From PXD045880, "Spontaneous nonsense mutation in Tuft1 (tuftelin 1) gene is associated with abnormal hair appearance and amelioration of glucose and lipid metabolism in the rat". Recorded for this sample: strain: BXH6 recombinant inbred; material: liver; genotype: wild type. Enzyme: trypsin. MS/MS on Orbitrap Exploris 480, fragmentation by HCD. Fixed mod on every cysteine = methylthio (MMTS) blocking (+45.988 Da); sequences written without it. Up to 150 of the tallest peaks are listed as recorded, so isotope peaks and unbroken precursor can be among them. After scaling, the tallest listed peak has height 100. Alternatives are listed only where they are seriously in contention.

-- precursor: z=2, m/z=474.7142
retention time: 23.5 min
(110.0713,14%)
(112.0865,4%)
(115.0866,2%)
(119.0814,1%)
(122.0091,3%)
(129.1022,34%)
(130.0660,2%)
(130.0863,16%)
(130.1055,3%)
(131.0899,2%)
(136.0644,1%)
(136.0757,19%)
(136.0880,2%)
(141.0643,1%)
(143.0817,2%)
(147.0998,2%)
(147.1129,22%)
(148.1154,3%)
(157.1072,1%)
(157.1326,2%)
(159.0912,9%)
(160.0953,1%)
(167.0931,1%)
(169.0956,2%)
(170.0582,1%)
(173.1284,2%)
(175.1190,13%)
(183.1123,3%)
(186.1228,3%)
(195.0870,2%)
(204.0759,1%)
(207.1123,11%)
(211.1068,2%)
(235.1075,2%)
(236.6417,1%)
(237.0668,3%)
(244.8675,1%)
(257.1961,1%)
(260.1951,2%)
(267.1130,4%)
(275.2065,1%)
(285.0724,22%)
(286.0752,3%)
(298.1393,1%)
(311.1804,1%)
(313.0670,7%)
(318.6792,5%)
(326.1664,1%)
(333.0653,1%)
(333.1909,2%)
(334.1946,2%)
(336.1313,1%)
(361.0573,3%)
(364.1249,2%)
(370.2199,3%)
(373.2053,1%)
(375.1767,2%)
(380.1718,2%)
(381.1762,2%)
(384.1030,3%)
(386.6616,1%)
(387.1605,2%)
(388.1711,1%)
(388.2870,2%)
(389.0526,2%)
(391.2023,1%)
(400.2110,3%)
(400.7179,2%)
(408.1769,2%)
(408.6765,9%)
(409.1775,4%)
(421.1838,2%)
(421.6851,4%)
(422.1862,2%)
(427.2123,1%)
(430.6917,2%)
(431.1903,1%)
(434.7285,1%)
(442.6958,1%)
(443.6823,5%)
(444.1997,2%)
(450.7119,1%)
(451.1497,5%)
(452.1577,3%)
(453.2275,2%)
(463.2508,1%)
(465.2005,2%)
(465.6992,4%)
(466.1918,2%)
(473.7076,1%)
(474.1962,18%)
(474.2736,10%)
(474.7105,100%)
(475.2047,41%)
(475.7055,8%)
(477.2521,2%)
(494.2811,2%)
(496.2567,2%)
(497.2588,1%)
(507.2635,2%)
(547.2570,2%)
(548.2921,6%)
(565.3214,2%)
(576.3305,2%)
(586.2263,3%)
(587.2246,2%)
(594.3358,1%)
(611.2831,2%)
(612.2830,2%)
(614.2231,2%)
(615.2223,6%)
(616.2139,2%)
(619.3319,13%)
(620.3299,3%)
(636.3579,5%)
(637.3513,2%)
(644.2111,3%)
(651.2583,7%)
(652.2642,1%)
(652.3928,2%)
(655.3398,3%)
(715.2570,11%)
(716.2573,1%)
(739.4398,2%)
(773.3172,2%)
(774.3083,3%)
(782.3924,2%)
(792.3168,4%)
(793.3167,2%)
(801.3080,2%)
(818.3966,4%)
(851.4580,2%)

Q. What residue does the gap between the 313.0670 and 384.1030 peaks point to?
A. The separation is 71.0360, consistent with alanine (A) at residue mass 71.0371.

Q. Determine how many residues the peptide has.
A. Number of residues: 7.

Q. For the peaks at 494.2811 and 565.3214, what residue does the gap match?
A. The two peaks differ by 71.0403; this matches alanine (A), residue mass 71.0371.

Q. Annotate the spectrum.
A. 112.0865 [R-NH3 immonium], 122.0091 [a1], 136.0757 [Y immonium], 157.1072 [y1-H2O], 175.1190 [y1], 285.0724 [a2], 286.0752 [a2 13C], 313.0670 [b2], 318.6792 [y5(2+)], 384.1030 [b3], 400.2110 [y6(2+)], 465.6992 [prec-H2O(2+)], 466.1918 [prec-NH3(2+)], 474.7105 [prec(2+)], 477.2521 [y3-NH3], 494.2811 [y3], 548.2921 [y4-NH3], 565.3214 [y4], 619.3319 [y5-NH3], 620.3299 [y5-NH3 13C], 636.3579 [y5], 774.3083 [b6], 782.3924 [y6-NH3]

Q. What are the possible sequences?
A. CYAAYRR
How sure: 0.95
Alternative assignments: none found

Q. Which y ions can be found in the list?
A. y1, y3, y4, y5 and y6.

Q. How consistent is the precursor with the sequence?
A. Calculated m/z: 474.7126; error: +3.4 ppm.